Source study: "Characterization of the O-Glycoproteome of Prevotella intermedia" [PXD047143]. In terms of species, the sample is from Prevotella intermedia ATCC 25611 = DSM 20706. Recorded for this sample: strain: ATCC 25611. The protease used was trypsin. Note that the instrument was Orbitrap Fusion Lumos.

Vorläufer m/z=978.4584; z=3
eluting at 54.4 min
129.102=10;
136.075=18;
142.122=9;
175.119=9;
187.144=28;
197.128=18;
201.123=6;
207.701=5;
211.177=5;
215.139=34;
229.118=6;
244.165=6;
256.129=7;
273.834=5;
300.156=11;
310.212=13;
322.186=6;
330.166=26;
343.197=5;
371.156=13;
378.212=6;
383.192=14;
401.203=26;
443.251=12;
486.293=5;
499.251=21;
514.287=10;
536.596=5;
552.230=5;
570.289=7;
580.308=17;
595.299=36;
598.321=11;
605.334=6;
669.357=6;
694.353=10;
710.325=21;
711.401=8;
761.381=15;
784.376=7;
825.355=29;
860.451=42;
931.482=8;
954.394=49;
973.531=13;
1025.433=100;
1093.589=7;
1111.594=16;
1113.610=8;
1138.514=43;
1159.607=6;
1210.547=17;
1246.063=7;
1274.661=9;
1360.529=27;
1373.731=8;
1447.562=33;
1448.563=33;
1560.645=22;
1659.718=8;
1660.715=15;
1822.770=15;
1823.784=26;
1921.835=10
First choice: ITLDAPGTDKVYVLSC(cys)IAEDDSWFR
Probability: 90%
Modifications: cysteinylation on C16
Formula: C129H197N31O43S2
Monoisotopic mass: 2932.3623 Da
Bond coverage: 17 of 24
Source protein: Lipocalin-like domain-containing protein (CLI71_06360, A0A2A6EFJ4)
Position in protein: 157-181
Order not fixed by the main ion series: I1-T2, L3-D4, P6-K10, S22-W23
Labelled peaks: 175.12 = y1; 322.19 = y2; 595.30 = y4; 710.33 = y5; 825.36 = y6; 954.39 = y7; 1025.43 = y8; 1138.51 = y9; 1360.53 = y10; 1447.56 = y11; 1560.65 = y12; 1659.72 = y13; 1822.77 = y14; 1921.84 = y15; 1210.55 = y20++; 1246.06 = y21++; 215.14 = b2; 443.25 = b4; 514.29 = b5; 1111.59 = b11; 1274.66 = b12; 1373.73 = b13; 197.13 = b2-H2O; 310.21 = b3-H2O; 1093.59 = b11-H2O; 187.14 = a2; 486.29 = a5; 201.12 = internal LS; 229.12 = internal LD; 256.13 = internal PGT; 300.16 = internal LDA; 330.17 = internal TLD; 343.20 = internal DKV; 371.16 = internal PGTD; 401.20 = internal TLDA; 499.25 = internal PGTDK; 598.32 = internal PGTDKV; 136.08 = Imm-Y; 1448.56 = y11 isotope; 1660.72 = y13 isotope; 1823.78 = y14 isotope